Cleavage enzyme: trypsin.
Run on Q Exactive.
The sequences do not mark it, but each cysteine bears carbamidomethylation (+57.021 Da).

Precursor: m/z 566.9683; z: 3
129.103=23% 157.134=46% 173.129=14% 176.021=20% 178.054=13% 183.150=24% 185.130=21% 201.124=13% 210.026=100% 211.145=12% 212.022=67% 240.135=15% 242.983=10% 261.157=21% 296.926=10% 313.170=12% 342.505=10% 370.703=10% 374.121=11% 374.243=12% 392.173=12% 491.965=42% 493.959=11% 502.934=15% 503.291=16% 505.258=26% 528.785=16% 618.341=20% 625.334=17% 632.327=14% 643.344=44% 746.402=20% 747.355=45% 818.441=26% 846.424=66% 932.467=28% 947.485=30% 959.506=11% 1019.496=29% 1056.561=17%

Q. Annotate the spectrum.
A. y2 +NK 261.157; y3 +I 374.243; y5 +EE 632.327; y6 +D 747.355; y7 +V 846.424; y8 +L 959.506; y9 +P 1056.561; y9++ 528.785; b6 643.344; b7++ +P 370.703; y1-H2O 129.103; b2-H2O 240.135; b6-H2O 625.334; b6-H2O++ 313.170; internal-DEE 374.121

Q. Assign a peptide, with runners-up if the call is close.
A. EKGVTQPLVDEEINK - confident, 99%
Probable second peptide in the scan: ISGEQILCGR (2+), giving b2 201.124; y3 392.173; y4 505.258; y5 618.341; y6 746.402; y8 932.467; y9 1019.496